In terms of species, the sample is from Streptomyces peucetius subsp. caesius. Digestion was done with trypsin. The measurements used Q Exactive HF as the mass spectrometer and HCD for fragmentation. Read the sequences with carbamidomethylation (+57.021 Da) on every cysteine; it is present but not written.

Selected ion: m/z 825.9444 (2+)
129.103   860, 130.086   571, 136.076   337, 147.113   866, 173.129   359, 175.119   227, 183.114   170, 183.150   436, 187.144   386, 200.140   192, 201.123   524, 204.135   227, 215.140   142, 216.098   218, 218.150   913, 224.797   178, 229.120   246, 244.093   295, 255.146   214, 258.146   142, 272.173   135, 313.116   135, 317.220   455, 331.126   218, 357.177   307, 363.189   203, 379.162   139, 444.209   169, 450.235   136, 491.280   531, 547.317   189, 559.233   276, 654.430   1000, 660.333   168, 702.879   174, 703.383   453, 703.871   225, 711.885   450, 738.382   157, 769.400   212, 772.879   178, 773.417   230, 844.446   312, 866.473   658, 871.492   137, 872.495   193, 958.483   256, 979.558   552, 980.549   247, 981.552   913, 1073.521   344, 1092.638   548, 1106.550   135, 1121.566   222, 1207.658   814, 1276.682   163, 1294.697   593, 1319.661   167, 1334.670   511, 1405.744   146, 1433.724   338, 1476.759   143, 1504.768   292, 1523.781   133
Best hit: LDQSDLIYRTEVAK
Confidence: firm, 99%
Not ruled out: none found
Modifications: none | Monoisotopic mass: 1649.8625 Da | Precursor error: +7.1 ppm | Matched intensity: 59% | Bond coverage: 11 of 13 | Protein: Protein translocase subunit SecA (secA, A0ABY6I8V9) | Protein positions: 413-426 | Organism: Streptomyces peucetius | Observed mass: 1649.874 Da | Residues the ladder does not order: Y8-R9, T10-E11
What each peak is: 147.11 -> y1; 218.15 -> y2; 317.22 -> y3; 547.32 -> y5; 866.47 -> y7; 979.56 -> y8; 1092.64 -> y9; 1207.66 -> y10; 1294.70 -> y11; 711.89 -> y12^2; 769.40 -> y13^2; 229.12 -> b2; 357.18 -> b3; 444.21 -> b4; 559.23 -> b5; 1334.67 -> b11; 1433.72 -> b12; 1504.77 -> b13; 129.10 -> y1-H2O; 130.09 -> y1-NH3; 200.14 -> y2-H2O; 1276.68 -> y11-H2O; 1405.74 -> y12-NH3; 702.88 -> y12-H2O^2; 703.38 -> y12-NH3^2; 201.12 -> a2; 216.10 -> int. QS; 244.09 -> int. DQ; 313.12 -> int. DQS-H2O; 331.13 -> int. DQS; 136.08 -> immonium Y